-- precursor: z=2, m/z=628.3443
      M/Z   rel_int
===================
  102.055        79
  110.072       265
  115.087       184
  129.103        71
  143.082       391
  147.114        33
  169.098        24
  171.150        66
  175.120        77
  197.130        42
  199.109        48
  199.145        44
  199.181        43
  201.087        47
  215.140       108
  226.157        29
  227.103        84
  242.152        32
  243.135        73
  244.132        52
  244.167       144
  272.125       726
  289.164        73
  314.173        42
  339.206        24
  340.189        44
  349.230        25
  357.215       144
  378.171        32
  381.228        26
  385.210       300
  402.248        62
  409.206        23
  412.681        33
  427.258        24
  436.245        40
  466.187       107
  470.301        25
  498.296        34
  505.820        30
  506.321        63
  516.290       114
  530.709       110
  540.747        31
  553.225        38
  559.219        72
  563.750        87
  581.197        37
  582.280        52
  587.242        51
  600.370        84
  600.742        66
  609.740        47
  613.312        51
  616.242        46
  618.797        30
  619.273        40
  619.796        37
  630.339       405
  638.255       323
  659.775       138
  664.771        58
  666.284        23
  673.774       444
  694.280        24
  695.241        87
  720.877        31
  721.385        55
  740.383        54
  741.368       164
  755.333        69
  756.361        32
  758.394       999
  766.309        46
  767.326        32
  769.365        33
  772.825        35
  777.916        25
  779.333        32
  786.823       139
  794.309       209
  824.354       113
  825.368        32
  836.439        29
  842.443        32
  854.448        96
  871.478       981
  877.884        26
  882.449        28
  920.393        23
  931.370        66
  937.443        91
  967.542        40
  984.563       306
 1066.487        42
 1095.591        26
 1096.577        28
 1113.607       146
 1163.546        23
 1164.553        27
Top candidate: AAEIIQNNLNR
Assignment confidence: 0.99
Monoisotopic mass: 1254.6680 Da | Error: +4.8 ppm | Cleavages seen: 9 of 10 | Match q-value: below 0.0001 | Precursor neutral mass: 1254.674 Da | Stretches of unproven order: none
Explained peaks:
* 758.394 = y6
* 871.478 = y7
* 272.125 = b3
* 630.339 = y5
* 143.082 = b2
* 984.563 = y8
* 385.210 = b4
* 115.087 = a2
* 741.368 = y6-NH3
* 1113.607 = y9
* 357.215 = a4
* 516.290 = y4
* 215.140 = internal EI-CO
* 854.448 = b8
* 102.055 = immonium E
* 175.120 = y1
* 289.164 = y2
* 243.135 = internal EI
* 402.248 = y3
* 244.132 = a3
* 613.312 = y5-NH3
* 201.087 = internal AE
* 314.173 = internal AEI
* 967.542 = y8-NH3
* 436.245 = y7++
* 498.296 = b5
* 242.152 = internal IQ
* 1096.577 = y9-NH3
* 1095.591 = y9-H2O
* 470.301 = a5
* 427.258 = internal AEII

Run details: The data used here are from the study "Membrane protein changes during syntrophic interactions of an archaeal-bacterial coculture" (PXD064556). The study covers Nitratidesulfovibrio vulgaris str. Hildenborough and Methanococcus maripaludis S2. Sample details: material: whole cells; medium: CCMA medium, anaerobic, 37 °C; time: stationary phase. Cleavage enzyme: trypsin. Fragmentation was carried out by HCD, with Orbitrap Exploris 480 as the instrument.